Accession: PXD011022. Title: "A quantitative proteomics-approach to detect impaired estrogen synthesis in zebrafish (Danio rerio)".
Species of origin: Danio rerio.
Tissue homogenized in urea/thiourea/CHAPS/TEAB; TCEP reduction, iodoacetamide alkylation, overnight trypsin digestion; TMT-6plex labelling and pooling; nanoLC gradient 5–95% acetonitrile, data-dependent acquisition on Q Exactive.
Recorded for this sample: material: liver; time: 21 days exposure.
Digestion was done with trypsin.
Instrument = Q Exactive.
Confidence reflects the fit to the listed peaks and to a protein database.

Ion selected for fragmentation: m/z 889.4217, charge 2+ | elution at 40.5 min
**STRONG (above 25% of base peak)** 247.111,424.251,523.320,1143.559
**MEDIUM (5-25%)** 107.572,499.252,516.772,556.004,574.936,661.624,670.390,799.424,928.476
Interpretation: (tmt)-GHVFEESQVMGTPM
How sure: confident, 99%
Lower-ranked matches: none
Monoisotopic mass: 1776.8378 Da | Precursor mass error: -5.0 ppm | Explained intensity: 80% | Cleavages seen: 7 of 13 | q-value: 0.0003 | Source protein: Elongation factor 2b (eef2b, Q6P3J5) | Location: 768-781 | Protein's organism: Danio rerio | Specificity: one end was not made by the enzyme
Identified fragments: {"247.111": "y2", "424.251": "b2", "499.252": "b7-H2O(2+)", "523.320": "b3", "670.390": "b4", "799.424": "b5", "928.476": "b6", "1143.559": "b8"}